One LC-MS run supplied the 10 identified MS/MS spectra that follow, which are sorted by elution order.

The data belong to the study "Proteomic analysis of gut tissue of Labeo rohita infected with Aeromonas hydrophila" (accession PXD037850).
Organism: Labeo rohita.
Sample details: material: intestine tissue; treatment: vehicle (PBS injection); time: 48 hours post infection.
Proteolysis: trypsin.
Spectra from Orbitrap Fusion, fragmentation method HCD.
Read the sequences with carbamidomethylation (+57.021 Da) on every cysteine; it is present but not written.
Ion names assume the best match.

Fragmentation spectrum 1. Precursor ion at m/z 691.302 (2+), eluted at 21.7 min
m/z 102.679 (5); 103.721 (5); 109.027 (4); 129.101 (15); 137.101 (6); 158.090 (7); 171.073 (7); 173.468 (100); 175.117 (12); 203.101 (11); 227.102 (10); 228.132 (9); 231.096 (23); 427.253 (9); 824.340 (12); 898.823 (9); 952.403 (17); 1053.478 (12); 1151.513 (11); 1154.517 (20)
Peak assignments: b2 (231.096), y7 (952.403), y6 (824.340), y1 (175.117), y9 (1151.513), a2 (203.101), y1-NH3 (158.090)
Assignment: TEAQQQDYQDR - 90%
Modified residues: none | Cleavages seen: 4 of 10 | Protein: Myelin-oligodendrocyte glycoprotein (H4Q32_026490, A0ABQ8MVC3)

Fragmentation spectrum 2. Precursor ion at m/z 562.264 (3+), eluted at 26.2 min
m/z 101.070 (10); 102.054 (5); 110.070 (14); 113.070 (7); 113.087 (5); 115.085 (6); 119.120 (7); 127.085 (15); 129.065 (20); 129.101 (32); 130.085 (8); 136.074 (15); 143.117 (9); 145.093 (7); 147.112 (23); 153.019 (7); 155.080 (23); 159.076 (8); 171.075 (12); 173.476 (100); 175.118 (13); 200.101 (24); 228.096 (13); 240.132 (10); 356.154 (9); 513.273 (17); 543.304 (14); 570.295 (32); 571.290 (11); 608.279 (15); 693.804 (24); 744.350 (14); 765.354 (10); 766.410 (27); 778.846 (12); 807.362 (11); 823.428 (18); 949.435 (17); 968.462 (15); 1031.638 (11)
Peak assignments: y1-H2O (129.101), y13^2 (693.804), b3 (200.101), y1 (147.112), b2 (129.065), y9 (949.435), y11^2 (608.279), Imm-H (110.070), y15^2 (778.846), y16^2 (807.362), a2 (101.070), y1-NH3 (130.085), Imm-E (102.054)
Assignment: AGAVGNHEGEGESEITK - 90%
Modified residues: none | Cleavages seen: 7 of 16 | Protein: Methionine aminopeptidase 2 (METAP2, A0ABQ8LE98)

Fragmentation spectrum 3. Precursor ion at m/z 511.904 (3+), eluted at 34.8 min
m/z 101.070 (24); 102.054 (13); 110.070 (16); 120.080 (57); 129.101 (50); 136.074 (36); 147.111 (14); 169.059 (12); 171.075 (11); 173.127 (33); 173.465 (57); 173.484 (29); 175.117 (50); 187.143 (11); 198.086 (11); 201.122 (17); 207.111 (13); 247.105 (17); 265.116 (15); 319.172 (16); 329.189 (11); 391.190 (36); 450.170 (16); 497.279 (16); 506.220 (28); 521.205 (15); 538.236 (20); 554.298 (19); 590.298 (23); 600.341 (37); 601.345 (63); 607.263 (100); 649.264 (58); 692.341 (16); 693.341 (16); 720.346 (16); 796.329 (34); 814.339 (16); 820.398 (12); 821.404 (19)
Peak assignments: y5 (607.263), b7-H2O (649.264), Imm-F (120.080), y1 (175.117), y3 (391.190), b8-H2O (796.329), y4 (506.220), Imm-Q (101.070), Imm-H (110.070), y6 (720.346), b8 (814.339), b5-H2O (450.170), b6-H2O (521.205), a1 (102.054), b2-H2O (169.059)
Assignment: EGSGHAQFITDTDR - 90%
Modified residues: none | Cleavages seen: 5 of 13

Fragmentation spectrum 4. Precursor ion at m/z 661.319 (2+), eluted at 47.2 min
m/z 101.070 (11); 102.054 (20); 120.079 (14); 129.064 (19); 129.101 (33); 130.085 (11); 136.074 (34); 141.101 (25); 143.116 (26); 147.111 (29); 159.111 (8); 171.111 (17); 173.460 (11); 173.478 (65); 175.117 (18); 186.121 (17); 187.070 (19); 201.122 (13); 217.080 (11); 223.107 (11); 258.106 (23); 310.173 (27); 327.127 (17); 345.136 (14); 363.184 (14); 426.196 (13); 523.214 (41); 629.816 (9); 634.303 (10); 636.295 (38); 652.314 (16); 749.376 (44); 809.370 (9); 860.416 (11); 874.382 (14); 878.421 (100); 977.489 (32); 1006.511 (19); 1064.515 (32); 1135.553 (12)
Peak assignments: y7 (878.421), y6 (749.376), y4 (523.214), y5 (636.295), y1-H2O (129.101), y8 (977.489), y9 (1064.515), y1 (147.111), b3 (258.106), Imm-E (102.054), b2 (129.064), internal-GE (187.070), b4-H2O (327.127), b4 (345.136), y3 (363.184), b5-H2O (426.196), a2 (101.070), y1-NH3 (130.085), internal-ES (217.080), y7-H2O (860.416)
Assignment: AGESVEIICSEK - 99%
Modified residues: only the fixed ones | Cleavages seen: 9 of 11 | Protein: Nuclear egress protein 2 (H4Q32_027131, A0ABQ8L3A7)

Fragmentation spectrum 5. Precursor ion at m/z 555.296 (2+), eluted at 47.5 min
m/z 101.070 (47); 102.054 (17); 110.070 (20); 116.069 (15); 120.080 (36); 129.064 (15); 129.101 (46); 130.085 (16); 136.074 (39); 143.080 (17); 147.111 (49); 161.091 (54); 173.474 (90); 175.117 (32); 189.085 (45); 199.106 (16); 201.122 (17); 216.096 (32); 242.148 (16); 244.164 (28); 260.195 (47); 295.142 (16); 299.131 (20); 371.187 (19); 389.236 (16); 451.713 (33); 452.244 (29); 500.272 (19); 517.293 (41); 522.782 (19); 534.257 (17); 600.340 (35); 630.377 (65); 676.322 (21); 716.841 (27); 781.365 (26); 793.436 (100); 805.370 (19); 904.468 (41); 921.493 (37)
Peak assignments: y6 (793.436), y5 (630.377), a2 (161.091), y1 (147.111), Imm-Q (101.070), y2 (260.195), y1-H2O (129.101), b2 (189.085), y7-NH3 (904.468), y4 (517.293), Imm-Y (136.074), y7 (921.493), internal-SQ (216.096), y7-H2O^2 (452.244), b3-H2O (299.131), y4-NH3 (500.272), internal-LQE (371.187), Imm-E (102.054), y1-NH3 (130.085), y3 (389.236), internal-LQ (242.148)
Assignment: TSQYLQELK - 99%
Modified residues: none | Cleavages seen: 7 of 8

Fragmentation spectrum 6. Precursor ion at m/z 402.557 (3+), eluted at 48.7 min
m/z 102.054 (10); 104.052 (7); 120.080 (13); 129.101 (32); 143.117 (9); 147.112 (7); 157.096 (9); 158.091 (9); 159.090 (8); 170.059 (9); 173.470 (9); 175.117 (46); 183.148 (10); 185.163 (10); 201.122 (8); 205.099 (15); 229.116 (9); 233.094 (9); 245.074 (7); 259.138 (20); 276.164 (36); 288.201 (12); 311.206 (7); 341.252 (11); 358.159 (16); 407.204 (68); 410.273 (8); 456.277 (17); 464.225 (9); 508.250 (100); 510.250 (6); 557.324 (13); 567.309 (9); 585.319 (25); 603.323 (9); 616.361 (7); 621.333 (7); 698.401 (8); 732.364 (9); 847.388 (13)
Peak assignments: y4 (508.250), y3 (407.204), y1 (175.117), y2 (276.164), b5 (585.319), y2-NH3 (259.138), b4 (456.277), internal-LDE (358.159), internal-TM-CO (205.099), a5 (557.324), y7-H2O (847.388), b3 (341.252), Imm-E (102.054), y5-H2O (603.323), y6-H2O (732.364), y1-NH3 (158.091), internal-TM (233.094), b5-H2O (567.309), internal-LD (229.116), b6 (698.401), internal-LD-CO (201.122), internal-DE (245.074), Imm-M (104.052), y5 (621.333)
Assignment: KVLDELTMTR - 99%
Modified residues: none | Cleavages seen: 7 of 9

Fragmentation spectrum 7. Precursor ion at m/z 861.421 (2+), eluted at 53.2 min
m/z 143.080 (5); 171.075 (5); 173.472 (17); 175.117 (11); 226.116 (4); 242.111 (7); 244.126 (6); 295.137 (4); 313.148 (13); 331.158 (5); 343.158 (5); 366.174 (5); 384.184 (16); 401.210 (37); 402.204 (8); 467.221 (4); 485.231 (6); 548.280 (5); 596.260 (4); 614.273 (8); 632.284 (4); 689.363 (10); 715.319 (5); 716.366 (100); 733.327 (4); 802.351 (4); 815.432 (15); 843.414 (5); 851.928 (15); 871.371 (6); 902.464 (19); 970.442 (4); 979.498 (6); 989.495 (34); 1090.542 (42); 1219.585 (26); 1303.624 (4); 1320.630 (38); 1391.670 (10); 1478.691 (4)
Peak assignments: y6 (716.366), y10 (1090.542), y12 (1320.630), y3 (401.210), y9 (989.495), y11 (1219.585), y8 (902.464), b5-H2O (384.184), y7 (815.432), b4-H2O (313.148), y1 (175.117), y13 (1391.670), b7-H2O (614.273), b6-H2O (485.231), b3 (244.126), y4 (548.280), b2 (143.080), b8-H2O (715.319), b4 (331.158), b8 (733.327), y14 (1478.691), b9-H2O (802.351), b7 (632.284), b3-H2O (226.116)
Assignment: AATSATETSSVPAFPER - 99%
Modified residues: none | Cleavages seen: 13 of 16 | Protein: TNase-like domain-containing protein (ROHU_026652, A0A498MKL8)

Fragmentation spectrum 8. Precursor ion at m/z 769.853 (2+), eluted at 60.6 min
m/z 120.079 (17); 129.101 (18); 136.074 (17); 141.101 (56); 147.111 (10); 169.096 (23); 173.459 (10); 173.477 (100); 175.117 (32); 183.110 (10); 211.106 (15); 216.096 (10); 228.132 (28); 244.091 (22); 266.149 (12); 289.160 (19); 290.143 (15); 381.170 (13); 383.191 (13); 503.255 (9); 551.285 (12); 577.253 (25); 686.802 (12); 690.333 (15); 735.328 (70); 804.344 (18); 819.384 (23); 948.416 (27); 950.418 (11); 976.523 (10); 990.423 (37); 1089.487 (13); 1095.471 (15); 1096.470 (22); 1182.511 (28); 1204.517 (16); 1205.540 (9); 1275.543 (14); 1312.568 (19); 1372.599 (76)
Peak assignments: y1 (175.117), y10 (1182.511), b2 (228.132), y8 (948.416), y5 (577.253), y7 (819.384), Imm-F (120.079), y9 (1095.471), y2 (290.143), y6 (690.333), b2-NH3 (211.106)
Assignment: LNESFEEITADDR - 99%
Modified residues: none | Cleavages seen: 9 of 12 | Protein: Myelin P2 protein (H4Q32_006041, A0ABQ8LRZ6)

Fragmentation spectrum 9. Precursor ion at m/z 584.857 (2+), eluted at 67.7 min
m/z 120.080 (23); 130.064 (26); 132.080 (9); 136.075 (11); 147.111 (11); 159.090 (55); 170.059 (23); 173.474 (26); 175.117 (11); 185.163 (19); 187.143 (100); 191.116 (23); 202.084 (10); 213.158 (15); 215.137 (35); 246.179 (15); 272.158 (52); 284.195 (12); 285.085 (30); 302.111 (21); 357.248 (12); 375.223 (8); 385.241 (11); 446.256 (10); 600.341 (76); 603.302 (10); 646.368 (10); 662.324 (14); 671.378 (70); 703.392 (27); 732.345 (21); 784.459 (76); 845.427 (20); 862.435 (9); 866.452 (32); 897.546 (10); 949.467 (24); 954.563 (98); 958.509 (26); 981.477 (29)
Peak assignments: a2 (187.143), y9 (954.563), y7 (784.459), y5 (600.341), y6 (671.378), b3 (272.158), b2 (215.137), internal-LGL (284.195), a4 (357.248), y1 (175.117), b4 (385.241), y8 (897.546)
Assignment: TLGLLAPQSLR - 99%
Modified residues: none | Cleavages seen: 6 of 10
Looks chimeric with: LVILEGELER/2 at m/z 585.84, with b2 (213.158), y5 (603.302), y6 (732.345), y7 (845.427), y8 (958.509)

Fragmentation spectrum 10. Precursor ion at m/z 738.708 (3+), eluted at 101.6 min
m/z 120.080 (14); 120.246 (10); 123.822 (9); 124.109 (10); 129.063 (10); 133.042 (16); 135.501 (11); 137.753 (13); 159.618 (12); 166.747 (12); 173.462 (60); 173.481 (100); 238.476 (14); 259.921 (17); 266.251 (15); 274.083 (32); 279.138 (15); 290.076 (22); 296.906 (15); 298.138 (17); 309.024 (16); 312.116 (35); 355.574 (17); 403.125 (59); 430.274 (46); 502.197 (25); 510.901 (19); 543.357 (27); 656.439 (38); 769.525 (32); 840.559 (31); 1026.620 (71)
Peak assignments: y10 (1026.620), b3 (403.125), y4 (430.274), y6 (656.439), y7 (769.525), b2 (274.083), y8 (840.559), y5 (543.357), b4 (502.197), internal-CE (290.076), Imm-C(cam) (133.042)
Assignment: [+42.0106]-ACEVSQDDQIGEALLIGVVR - 90%
Modified residues: acetylation on the N-terminus | Cleavages seen: 9 of 19